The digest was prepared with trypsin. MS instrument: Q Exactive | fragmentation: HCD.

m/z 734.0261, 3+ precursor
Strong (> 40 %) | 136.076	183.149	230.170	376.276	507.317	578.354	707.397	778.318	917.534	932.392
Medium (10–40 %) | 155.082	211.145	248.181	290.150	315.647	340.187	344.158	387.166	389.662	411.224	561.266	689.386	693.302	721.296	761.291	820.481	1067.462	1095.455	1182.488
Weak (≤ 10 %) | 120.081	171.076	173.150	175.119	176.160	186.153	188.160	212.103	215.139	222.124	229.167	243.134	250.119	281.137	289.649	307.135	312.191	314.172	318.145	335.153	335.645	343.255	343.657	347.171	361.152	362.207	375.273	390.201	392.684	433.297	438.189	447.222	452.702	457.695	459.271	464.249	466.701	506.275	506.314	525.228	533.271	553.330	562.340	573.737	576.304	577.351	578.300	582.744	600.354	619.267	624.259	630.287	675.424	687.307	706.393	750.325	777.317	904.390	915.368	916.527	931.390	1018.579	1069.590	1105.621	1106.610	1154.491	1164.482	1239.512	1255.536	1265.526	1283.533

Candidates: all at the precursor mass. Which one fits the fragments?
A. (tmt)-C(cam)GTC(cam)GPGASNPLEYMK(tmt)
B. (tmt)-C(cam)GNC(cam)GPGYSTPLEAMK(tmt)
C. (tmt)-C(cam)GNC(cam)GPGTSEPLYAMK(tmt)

B, that is, (tmt)-C(cam)GNC(cam)GPGYSTPLEAMK(tmt). Matched b and y ions stand at 4 for A, 18 for B and 9 for C.

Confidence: 0.99
Ions assigned: y(1) at 376.276 | y(2) at 507.317 | y(3) at 578.354 | y(4) at 707.397 | y(5) at 820.481 | y(6) at 917.534 | y(6)^2 at 459.271 | y(7) at 1018.579 | y(8) at 1105.621 | b(1) at 390.201 | b(2) at 447.222 | b(3) at 561.266 | b(4) at 721.296 | b(5) at 778.318 | b(7) at 932.392 | b(8) at 1095.455 | b(9) at 1182.488 | b(10) at 1283.533 | y(4)-H2O at 689.386 | b(5)-NH3 at 761.291 | b(7)-NH3 at 915.368 | b(9)-H2O at 1164.482 | b(10)-H2O at 1265.526 | a(1) at 362.207 | a(3) at 533.271 | a(4) at 693.302 | a(5) at 750.325 | a(8) at 1067.462 | a(9) at 1154.491 | a(10) at 1255.536 | internal GP at 155.082 | internal PL-CO at 183.149 | internal PL at 211.145 | internal GPG at 212.103 | internal LE-CO at 215.139 | internal LE at 243.134 | internal TPL at 312.191 | internal LEA at 314.172 | internal PGY at 318.145 | internal PLE at 340.187 | internal PLEA at 411.224 | imm(Y) at 136.076 | intact tag at 230.170